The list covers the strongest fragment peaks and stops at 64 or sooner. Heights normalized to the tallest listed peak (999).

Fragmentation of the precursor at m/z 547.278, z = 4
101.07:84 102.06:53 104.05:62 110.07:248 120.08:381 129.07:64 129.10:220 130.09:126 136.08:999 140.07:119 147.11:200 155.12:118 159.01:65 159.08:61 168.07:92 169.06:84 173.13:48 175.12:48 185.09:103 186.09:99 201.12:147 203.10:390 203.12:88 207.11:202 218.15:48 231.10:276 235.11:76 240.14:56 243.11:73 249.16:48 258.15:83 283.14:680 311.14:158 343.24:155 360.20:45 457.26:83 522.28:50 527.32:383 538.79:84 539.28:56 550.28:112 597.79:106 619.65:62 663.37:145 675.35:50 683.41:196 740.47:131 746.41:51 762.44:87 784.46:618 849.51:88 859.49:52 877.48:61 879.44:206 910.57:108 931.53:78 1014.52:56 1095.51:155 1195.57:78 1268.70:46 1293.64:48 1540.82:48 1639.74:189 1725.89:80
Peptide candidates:
1) TEVMGQHLIYHDVLSSTQK, 99%
Molecular formula: C95H152N26O31S
Calculated monoisotopic mass: 2185.0838 Da
Backbone bonds with an ion: 10 of 18
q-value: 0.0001
Source protein: Bifunctional ligase/repressor BirA (birA, P0CI75)
Position in protein: 79-97
Order not shown by the fragments: T1-E2, G5-Q6, H7-Y10, S15-Q18
Labelled peaks: 101.07 imm. Q, 102.06 imm. E, 104.05 imm. M, 110.07 imm. H, 129.10 y1-H2O, 130.09 y1-NH3, 136.08 imm. Y, 147.11 y1, 203.10 a2, 231.10 b2, 258.15 y2-NH3, 550.28 y5, 619.65 y16^3, 663.37 y6, 762.44 y7, 877.48 y8, 1014.52 y9, 1540.82 y13, 1725.89 y15

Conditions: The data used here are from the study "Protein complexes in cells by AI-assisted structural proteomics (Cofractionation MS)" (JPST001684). Species of origin: Bacillus subtilis subsp. subtilis str. 168. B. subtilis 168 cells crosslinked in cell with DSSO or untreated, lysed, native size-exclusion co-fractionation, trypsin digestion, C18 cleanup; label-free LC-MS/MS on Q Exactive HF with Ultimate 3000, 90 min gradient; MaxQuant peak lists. Experimental condition: strain: 168. Peptides were produced with trypsin as the protease.